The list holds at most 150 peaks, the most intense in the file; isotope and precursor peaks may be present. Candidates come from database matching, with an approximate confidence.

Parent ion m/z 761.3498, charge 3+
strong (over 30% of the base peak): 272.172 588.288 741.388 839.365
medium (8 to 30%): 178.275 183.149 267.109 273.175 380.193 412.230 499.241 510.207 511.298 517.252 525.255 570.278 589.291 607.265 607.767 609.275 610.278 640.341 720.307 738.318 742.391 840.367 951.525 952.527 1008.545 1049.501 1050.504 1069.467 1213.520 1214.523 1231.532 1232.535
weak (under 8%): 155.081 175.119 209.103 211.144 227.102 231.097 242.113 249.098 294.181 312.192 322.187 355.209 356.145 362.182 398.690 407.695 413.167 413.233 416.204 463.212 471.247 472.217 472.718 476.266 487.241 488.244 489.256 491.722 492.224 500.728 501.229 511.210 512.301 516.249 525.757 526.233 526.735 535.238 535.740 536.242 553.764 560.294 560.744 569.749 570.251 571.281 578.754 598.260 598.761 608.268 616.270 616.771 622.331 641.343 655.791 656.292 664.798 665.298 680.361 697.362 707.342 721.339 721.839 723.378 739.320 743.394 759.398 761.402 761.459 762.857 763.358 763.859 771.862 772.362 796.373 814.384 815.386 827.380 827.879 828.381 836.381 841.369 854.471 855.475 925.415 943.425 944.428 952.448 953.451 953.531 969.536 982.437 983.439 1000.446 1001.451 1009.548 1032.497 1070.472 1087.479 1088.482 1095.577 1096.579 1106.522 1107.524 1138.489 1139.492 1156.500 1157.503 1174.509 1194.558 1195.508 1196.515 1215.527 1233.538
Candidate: EHLHAPEEGSSGPLTEVGT(ph)PR selected as M+2
Estimated confidence: confident
Alternatives: none found
Modifications: phosphorylation on T19
Precursor neutral mass: 2281.028 Da (M+2 peak)
What each peak is: y2 at 272.172, y7 at 839.365, b5 at 588.288, y7-H3PO4 at 741.388, y5 at 609.275, y4 at 510.207, y9-H3PO4 at 951.525, b12 at 1231.532, y7 iso1 at 840.367, b5-H2O at 570.278, b12 iso1 at 1232.535, y4-H3PO4 at 412.230, y5-H3PO4 at 511.298, y6-H3PO4 at 640.341, y7-H3PO4 iso1 at 742.391, y6 at 738.318, y9-H3PO4 iso1 at 952.527, y9 at 1049.501, b12-H2O iso1 at 1214.523, y2 iso1 at 273.175, int PL-CO at 183.149, b12-H2O²⁺ at 607.265, b12-H2O at 1213.520, b4 at 517.252, b12-H2O²⁺ iso1 at 607.767, y9 iso1 at 1050.504, b5 iso1 at 589.291, b3 at 380.193, b2 at 267.109, y9²⁺ at 525.255, y6-H2O at 720.307, b4-H2O at 499.241, y10-H3PO4 at 1008.545, y5 iso1 at 610.278, b10-H2O at 1069.467, b9 at 1000.446, b9²⁺ at 500.728, b11-H2O at 1156.500, y9²⁺ iso1 at 525.757, b12 iso2 at 1233.538, y8-H3PO4 at 854.471, y10 at 1106.522, b8 at 943.425, y10-H3PO4 iso1 at 1009.548, b10-H2O²⁺ at 535.238, y6 iso1 at 739.320, b11-H2O iso1 at 1157.503, b2-H2O at 249.098, int PLT-H2O at 294.181, y11-H3PO4 at 1095.577, b7 at 814.384, b13²⁺ iso1 at 665.298, y10 iso1 at 1107.524, y6-H3PO4 iso1 at 641.343, int PL at 211.144, b12²⁺ iso1 at 616.771, b10 at 1087.479, y1 at 175.119, y9-H3PO4²⁺ at 476.266, b9 iso1 at 1001.451, b16-H2O²⁺ iso1 at 827.879, y8 at 952.448, y5-H3PO4 iso1 at 512.301, int PE at 227.102, int PEE at 356.145, int TE at 231.097, b12²⁺ at 616.270, b9-H2O²⁺ iso1 at 492.224, b8²⁺ iso1 at 472.718, b13-H2O²⁺ at 655.791, b7-H2O at 796.373, b5-H2O iso1 at 571.281, b10-H2O iso1 at 1070.472, b12-H2O²⁺ iso2 at 608.268, b12-H2O iso2 at 1215.527, a4 at 489.256, a5 at 560.294, b11-H2O²⁺ at 578.754, int GP at 155.081, b14²⁺ at 721.339, int PLT at 312.192, b9²⁺ iso1 at 501.229, b8 iso1 at 944.428, b13²⁺ at 664.798, b16²⁺ at 836.381, int PEEG at 413.167, b3-H2O at 362.182, y8-H3PO4 iso1 at 855.475, int LHA at 322.187, y4 iso1 at 511.210, b8-H2O²⁺ at 463.212, y11-H3PO4 iso1 at 1096.579, b15²⁺ at 771.862, b7 iso1 at 815.386, y4-H3PO4 iso1 at 413.233, b10-H2O²⁺ iso1 at 535.740, b14²⁺ iso1 at 721.839, y9-H3PO4 iso2 at 953.531, b15²⁺ iso1 at 772.362, b13-H2O²⁺ iso1 at 656.292, b8-H2O at 925.415, b10 iso1 at 1088.482, b16-H2O²⁺ at 827.380, y3-H3PO4 at 355.209, b9-H2O iso1 at 983.439, y7 iso2 at 841.369, y8 iso1 at 953.451, int SGP at 242.113, b16-H2O²⁺ iso2 at 828.381, int HA at 209.103, b9-H2O at 982.437, b7-H2O²⁺ at 398.690, b8²⁺ at 472.217, b10-H2O²⁺ iso2 at 536.242, y7-H3PO4 iso2 at 743.394, y9-H2O²⁺ at 516.249, b11 at 1174.509, b7²⁺ at 407.695, b9-H2O²⁺ at 491.722, y10²⁺ at 553.764

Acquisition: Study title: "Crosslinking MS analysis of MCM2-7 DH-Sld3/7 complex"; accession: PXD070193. Species sampled: Saccharomyces cerevisiae. Crosslinking mass spectrometry was used to check the 3D organisation of the phosphorylated MCM2-7 double hexamer bound to Sld3-Sld7, especially the flexible Sld3/7 regions, in support of cryo-EM models. A single BS3-crosslinked preparation was digested and fractionated by size exclusion chromatography, and each fraction was analysed by LC-MS/MS, with some fractions injected twice. Protease used: trypsin. Instrument | Orbitrap Fusion Lumos.